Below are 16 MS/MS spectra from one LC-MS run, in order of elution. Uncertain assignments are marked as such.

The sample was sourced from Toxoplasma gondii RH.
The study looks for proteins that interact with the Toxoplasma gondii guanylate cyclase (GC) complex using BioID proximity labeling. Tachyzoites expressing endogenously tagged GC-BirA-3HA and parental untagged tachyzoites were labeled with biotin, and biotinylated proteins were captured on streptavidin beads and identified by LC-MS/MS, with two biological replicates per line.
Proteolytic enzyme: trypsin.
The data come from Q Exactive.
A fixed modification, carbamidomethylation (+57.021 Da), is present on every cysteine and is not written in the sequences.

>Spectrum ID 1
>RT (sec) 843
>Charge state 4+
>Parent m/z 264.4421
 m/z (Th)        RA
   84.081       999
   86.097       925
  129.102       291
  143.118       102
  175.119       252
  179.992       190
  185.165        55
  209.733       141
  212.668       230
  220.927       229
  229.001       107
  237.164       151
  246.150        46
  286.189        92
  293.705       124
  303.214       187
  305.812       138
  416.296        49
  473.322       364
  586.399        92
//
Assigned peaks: none made
Call: no peptide assigned

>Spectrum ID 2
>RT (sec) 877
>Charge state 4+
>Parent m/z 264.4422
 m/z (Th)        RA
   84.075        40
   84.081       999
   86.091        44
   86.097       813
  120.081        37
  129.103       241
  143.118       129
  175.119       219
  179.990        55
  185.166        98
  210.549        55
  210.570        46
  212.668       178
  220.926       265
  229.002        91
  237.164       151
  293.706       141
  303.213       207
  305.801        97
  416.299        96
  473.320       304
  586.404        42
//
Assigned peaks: none made
Call: no peptide assigned

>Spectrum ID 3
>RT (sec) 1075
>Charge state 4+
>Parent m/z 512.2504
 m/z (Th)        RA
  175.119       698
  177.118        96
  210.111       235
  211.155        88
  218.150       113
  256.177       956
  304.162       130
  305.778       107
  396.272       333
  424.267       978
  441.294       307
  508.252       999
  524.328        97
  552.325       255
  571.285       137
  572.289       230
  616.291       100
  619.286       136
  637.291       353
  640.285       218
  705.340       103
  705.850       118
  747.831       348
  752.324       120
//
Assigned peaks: 175.119: y_1 +R, 304.162: y_2 +E, 508.252: y_4 +GF, 637.291: y_5 +E, 752.324: y_6 +D, 640.285: y_11^2, 747.831: y_13^2 +SQ, 256.177: b_2 +RV, 177.118: b_3^2 +P, 424.267: b_4 +A, 552.325: b_5 +Q, 619.286: y_5-H2O, 396.272: a_4, 524.328: a_5
Call: RVPAQSQGRGEQDEGFER
Conf.: 99%

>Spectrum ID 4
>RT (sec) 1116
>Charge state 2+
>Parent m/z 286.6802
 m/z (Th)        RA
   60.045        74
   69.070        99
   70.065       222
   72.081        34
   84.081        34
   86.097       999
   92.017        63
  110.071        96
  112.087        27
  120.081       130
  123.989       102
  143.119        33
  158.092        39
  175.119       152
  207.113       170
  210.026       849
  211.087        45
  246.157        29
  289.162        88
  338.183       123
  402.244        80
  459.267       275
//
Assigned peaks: none made
Call: unknown

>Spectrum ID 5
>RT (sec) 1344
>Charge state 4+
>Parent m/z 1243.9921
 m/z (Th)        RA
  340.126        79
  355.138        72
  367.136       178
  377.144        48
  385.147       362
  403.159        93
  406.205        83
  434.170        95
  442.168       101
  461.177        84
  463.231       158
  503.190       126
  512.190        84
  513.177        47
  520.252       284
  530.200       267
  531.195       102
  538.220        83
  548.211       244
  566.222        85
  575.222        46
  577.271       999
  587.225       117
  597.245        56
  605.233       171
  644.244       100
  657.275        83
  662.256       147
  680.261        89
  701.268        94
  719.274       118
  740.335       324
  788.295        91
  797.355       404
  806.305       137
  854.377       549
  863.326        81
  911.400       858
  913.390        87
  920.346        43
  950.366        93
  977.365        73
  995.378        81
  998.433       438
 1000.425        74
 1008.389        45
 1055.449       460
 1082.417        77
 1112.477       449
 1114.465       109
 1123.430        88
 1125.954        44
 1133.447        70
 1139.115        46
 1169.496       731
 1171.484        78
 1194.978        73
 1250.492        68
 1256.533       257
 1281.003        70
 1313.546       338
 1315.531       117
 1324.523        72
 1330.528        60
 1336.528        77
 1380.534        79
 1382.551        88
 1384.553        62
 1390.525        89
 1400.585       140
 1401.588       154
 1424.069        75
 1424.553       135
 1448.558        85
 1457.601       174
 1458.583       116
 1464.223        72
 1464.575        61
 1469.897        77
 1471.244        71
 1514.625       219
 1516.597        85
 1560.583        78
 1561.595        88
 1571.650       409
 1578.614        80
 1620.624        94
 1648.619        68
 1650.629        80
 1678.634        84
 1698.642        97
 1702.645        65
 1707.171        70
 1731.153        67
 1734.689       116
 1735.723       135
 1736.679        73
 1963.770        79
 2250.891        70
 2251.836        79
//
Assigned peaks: none made
Call: not identified

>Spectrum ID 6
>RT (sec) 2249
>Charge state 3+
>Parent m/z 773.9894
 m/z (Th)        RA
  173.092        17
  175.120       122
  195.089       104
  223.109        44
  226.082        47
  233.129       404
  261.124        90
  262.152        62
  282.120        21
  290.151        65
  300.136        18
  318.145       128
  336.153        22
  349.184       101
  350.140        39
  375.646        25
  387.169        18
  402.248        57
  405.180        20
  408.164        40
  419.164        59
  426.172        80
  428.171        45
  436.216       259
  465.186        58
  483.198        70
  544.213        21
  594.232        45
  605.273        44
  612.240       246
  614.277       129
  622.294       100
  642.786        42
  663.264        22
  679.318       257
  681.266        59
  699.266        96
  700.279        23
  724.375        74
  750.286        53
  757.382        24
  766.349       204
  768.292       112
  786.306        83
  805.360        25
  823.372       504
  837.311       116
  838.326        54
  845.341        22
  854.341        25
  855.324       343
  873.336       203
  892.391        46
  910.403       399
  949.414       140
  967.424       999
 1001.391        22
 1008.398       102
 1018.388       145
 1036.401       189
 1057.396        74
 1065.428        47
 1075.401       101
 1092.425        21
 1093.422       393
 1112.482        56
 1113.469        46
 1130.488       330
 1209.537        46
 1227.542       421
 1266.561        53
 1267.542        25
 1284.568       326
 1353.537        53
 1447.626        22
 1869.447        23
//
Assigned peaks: none made
Call: no confident match

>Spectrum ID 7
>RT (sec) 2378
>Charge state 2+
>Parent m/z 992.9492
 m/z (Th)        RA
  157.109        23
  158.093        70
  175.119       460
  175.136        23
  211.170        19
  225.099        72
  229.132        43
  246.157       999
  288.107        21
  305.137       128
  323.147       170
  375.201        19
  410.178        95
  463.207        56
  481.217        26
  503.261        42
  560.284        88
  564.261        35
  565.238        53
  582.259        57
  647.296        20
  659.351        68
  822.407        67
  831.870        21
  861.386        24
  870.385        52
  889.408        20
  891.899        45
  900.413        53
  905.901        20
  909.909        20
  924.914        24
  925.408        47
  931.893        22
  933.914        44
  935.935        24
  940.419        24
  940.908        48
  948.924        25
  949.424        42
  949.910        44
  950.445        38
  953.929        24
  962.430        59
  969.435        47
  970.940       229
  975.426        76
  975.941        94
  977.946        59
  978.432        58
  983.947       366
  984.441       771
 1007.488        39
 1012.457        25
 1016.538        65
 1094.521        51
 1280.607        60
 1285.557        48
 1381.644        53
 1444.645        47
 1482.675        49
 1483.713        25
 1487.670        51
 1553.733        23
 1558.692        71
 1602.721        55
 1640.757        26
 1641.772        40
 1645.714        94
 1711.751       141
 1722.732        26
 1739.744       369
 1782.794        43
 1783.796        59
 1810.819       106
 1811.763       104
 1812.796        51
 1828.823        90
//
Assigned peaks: none made
Call: no reliable match

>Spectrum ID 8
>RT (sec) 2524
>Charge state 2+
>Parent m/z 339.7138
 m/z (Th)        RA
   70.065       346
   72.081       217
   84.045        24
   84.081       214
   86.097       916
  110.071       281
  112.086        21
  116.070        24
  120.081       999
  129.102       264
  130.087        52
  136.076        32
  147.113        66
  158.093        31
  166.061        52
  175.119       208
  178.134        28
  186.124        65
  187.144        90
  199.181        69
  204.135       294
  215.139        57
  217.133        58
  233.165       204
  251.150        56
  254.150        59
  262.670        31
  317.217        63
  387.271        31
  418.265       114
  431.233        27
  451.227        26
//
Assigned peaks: none made
Call: none found

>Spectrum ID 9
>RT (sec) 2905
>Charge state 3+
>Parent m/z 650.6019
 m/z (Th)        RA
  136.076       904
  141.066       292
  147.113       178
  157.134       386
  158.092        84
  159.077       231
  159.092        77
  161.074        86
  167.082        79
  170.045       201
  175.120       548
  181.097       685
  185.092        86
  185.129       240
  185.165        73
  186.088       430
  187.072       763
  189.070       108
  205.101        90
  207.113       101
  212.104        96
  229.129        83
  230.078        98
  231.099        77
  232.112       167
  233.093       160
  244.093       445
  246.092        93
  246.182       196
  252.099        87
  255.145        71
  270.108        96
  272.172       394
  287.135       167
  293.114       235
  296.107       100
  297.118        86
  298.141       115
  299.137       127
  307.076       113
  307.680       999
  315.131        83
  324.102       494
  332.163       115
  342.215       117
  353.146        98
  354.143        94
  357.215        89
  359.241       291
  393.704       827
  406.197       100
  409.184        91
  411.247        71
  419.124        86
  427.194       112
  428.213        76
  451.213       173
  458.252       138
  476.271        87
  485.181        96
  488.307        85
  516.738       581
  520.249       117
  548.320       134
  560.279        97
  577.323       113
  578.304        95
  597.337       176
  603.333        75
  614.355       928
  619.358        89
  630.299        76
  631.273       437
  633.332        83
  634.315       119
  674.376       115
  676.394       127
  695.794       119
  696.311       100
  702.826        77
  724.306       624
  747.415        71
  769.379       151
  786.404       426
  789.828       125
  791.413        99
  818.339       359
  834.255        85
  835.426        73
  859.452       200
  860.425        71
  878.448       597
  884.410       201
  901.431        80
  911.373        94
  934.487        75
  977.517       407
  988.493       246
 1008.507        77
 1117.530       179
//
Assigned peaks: none made
Call: none found
Seems to contain ions of: YCVSDVTTEVK/2 at m/z 650.81, with 147.113: y_1, 246.182: y_2, 324.102: b_2, 476.271: y_4, 577.323: y_5, 791.413: y_7, 878.448: y_8, 977.517: y_9

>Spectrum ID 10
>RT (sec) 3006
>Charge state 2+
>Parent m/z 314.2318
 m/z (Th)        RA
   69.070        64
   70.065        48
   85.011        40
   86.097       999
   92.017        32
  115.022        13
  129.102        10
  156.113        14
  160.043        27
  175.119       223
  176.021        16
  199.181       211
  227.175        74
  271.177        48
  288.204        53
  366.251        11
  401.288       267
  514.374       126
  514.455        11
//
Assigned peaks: none made
Call: no reliable match

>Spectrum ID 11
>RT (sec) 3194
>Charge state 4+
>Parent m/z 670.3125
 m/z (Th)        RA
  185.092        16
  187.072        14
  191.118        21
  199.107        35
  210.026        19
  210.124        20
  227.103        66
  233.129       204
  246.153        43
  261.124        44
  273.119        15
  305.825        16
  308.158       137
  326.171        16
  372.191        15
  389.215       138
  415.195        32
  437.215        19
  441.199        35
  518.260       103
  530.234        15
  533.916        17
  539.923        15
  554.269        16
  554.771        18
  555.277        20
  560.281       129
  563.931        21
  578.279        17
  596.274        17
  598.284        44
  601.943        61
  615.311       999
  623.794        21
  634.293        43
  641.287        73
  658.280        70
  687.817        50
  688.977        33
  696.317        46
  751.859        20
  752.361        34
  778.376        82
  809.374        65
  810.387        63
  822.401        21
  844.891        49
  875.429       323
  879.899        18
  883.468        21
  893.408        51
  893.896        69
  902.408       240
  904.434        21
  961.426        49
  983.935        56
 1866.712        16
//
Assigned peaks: none made
Call: not identified

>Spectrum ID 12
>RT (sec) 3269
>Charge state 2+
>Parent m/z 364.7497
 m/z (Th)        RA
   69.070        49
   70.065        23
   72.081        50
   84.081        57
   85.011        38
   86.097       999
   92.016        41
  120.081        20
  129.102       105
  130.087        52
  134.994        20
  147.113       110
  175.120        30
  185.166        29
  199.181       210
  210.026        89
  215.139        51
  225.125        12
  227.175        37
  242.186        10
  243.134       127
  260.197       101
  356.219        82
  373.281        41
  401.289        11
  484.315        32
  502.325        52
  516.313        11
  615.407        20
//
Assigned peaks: none made
Call: unidentified

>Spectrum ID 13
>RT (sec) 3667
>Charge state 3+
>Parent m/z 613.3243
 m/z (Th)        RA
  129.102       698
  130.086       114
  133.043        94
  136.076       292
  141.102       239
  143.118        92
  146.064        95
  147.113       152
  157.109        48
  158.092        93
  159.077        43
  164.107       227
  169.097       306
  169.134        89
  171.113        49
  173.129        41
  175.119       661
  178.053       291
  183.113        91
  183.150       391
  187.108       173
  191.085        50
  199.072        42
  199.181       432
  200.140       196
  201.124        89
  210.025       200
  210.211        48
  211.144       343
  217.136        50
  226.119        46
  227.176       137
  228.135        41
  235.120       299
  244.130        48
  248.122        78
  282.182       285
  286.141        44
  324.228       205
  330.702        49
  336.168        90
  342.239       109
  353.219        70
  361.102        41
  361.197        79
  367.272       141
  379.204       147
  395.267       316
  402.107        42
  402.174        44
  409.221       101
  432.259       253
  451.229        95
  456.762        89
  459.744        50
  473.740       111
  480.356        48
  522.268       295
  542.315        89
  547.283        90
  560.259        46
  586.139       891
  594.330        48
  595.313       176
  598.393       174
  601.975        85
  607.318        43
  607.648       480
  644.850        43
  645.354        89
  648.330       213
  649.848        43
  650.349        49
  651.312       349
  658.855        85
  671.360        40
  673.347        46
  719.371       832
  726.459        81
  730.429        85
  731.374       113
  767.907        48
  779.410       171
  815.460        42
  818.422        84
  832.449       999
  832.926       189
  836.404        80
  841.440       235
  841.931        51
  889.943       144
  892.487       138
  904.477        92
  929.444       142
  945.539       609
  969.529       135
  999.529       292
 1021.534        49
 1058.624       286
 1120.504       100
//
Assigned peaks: none made
Call: no confident match

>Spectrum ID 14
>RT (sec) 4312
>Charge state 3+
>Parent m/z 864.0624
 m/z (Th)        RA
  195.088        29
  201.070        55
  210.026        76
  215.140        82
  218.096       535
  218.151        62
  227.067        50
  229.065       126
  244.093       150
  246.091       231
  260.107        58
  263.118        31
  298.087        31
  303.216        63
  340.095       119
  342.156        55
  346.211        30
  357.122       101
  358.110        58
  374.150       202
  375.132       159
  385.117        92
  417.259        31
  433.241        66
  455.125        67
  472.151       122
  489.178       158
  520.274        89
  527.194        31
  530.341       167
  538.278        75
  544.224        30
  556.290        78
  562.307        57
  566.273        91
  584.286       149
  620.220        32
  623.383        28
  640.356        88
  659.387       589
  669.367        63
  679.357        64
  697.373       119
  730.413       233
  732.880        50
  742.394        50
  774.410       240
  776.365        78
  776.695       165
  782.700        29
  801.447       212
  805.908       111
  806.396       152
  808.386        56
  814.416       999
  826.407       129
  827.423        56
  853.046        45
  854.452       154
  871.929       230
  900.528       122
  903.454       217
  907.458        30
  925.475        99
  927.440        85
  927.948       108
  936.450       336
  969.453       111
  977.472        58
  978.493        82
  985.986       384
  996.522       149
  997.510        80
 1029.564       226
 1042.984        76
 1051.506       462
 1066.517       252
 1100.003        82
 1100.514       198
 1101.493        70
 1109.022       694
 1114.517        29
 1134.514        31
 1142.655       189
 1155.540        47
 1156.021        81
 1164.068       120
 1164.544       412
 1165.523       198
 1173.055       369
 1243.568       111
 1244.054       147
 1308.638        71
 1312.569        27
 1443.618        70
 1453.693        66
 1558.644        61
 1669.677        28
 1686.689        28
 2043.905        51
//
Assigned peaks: none made
Call: no confident match

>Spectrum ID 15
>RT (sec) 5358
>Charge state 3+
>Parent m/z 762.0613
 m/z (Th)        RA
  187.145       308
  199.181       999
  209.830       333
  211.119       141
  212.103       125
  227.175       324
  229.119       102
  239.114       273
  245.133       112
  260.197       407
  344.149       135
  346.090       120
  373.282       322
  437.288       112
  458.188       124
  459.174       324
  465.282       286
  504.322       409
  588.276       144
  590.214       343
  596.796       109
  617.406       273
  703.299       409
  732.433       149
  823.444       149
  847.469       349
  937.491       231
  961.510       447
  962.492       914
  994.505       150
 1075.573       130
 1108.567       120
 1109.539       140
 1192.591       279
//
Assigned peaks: none made
Call: no confident match

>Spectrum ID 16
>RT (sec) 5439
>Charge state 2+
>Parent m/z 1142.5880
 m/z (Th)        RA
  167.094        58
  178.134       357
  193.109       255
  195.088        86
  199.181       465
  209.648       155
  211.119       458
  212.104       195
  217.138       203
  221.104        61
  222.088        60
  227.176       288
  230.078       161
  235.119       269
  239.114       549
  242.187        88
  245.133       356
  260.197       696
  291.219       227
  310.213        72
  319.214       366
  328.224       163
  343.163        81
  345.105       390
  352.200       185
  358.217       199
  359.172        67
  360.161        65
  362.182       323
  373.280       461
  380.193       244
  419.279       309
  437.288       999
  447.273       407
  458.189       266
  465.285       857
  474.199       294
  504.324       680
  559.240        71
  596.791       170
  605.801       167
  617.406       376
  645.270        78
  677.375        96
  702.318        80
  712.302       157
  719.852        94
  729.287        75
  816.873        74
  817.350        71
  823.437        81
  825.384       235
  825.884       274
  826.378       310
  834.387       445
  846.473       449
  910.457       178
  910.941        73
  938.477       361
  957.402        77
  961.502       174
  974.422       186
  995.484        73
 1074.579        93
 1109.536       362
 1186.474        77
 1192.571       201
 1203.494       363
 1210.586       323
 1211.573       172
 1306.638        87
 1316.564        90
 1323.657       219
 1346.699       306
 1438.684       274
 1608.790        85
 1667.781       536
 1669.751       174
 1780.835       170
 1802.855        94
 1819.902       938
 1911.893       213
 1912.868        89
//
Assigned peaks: none made
Call: no confident match